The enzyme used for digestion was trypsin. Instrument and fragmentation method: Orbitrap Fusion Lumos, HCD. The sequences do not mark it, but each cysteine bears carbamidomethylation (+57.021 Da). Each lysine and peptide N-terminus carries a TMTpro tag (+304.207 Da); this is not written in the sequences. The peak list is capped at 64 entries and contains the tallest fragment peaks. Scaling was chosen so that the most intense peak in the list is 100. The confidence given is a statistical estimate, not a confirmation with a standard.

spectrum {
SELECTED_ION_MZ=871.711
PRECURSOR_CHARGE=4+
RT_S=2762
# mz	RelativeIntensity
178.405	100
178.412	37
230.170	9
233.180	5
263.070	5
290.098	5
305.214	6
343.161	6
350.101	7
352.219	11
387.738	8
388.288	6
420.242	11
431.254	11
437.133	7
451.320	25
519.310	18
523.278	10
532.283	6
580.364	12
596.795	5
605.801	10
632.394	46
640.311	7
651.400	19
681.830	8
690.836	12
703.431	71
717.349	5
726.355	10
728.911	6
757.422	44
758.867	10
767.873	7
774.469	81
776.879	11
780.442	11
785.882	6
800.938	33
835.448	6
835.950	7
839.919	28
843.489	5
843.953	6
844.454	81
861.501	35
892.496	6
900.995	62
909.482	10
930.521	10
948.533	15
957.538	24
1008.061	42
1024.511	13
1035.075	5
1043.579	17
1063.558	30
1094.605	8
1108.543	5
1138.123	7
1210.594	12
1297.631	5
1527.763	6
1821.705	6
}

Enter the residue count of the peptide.
Residue count: 25.

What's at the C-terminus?
Lysine (K).

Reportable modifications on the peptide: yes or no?
Yes. Reportable: oxidation on M9.

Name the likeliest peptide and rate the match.
DVLAASSDM(+15.99)STATLLSSGKDEEAEK
Assignment confidence: 0.99

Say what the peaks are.
y1 +K = 451.320; y2 +E = 580.364; y3 +A = 651.400; y4 +E = 780.442; y5 +E = 909.482; y6 +D = 1024.511; y7^2+ +K = 728.911; y8^2+ +G = 757.422; y9^2+ +S = 800.938; y10^2+ +S = 844.454; y11^2+ +L = 900.995; y12^2+ +L = 957.538; y13^2+ +T = 1008.061; y14^2+ +A = 1043.579; b1 +D = 420.242; b2 +V = 519.310; b3 +L = 632.394; b4 +A = 703.431; b5 +A = 774.469; b6 +S = 861.501; b7 +S = 948.533; b8 +D = 1063.558; b9 +M(+15.99) = 1210.594; b10 +S = 1297.631; y10-H2O^2+ = 835.448; y14-NH3^2+ = 1035.075; b6-H2O = 843.489; b7-H2O = 930.521; int DM(+15.99) = 263.070; int SSD = 290.098; int SDM(+15.99) = 350.101; int SSDM(+15.99) = 437.133; intact tag = 305.214; y10-H2O^2+ 13C = 835.950

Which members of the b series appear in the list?
b1, b2, b3, b4, b5, b6, b7, b8, b9 and b10.

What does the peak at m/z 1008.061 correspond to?
The peak at m/z 1008.061 is the ion y13^2+, which here means the last 13 residues (TLLSSGKDEEAEK), charge 2+.

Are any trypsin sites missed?
The number of missed sites is 1: after K19.

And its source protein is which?
HEAT repeat-containing protein 5B (HEATR5B, Q9P2D3), residues 1194 to 1218.